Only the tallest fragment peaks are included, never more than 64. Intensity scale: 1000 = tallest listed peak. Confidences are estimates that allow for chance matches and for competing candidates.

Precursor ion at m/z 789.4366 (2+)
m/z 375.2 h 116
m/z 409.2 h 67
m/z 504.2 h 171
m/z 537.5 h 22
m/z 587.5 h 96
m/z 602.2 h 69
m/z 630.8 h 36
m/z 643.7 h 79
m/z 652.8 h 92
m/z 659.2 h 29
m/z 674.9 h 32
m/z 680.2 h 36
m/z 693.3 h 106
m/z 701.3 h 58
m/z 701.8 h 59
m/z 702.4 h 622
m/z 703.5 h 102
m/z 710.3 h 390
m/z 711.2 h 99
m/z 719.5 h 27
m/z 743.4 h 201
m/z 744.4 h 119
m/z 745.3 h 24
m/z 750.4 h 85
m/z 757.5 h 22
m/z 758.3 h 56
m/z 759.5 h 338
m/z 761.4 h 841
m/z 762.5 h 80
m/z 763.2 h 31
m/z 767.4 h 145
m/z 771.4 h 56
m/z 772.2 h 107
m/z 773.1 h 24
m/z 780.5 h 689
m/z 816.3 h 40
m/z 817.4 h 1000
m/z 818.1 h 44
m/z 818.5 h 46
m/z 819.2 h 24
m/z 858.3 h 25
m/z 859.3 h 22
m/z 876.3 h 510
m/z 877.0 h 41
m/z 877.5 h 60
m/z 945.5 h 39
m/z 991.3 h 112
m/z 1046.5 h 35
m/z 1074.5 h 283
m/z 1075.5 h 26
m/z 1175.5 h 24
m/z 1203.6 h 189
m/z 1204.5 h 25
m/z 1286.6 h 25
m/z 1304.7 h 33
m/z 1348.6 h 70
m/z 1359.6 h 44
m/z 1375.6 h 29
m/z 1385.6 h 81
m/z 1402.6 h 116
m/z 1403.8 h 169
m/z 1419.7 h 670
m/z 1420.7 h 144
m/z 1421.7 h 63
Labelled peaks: 375.2 is y3, 504.2 is y4, 587.5 is b1, 652.8 is b7^2+, 702.4 is b2, 703.5 is b2 iso1, 743.4 is y6-18, 744.4 is y6-18 iso1, 761.4 is y6, 762.5 is y6 iso1, 780.5 is prec-18^2+, 817.4 is b3, 858.3 is y7-18, 876.3 is y7, 945.5 is b4, 991.3 is y8, 1046.5 is a5, 1074.5 is b5, 1075.5 is b5 iso1, 1203.6 is b6, 1204.5 is b6 iso1, 1286.6 is b7-18, 1304.7 is b7, 1385.6 is b8-18, 1403.8 is b8
Top hit: (tmt)-K(tmt)DDQEETVR
Certainty: very high
Formula: C60[13C]8H114N16[15N]2O24 | Mass error: +7.9 ppm | Explained intensity: 62% | Source protein: Adenylate kinase (adk, P69442) | Taxon: Escherichia coli

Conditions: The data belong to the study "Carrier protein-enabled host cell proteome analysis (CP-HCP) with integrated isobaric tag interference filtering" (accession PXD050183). This one is from Escherichia coli. The sample: strain: DH5-alpha; material: cell lysate digest; medium: LB broth. Proteins were proteolysed with trypsin. The spectra come from Orbitrap Fusion, and fragmentation was by CID. MS2 resolution: low (0.5 m/z tolerance).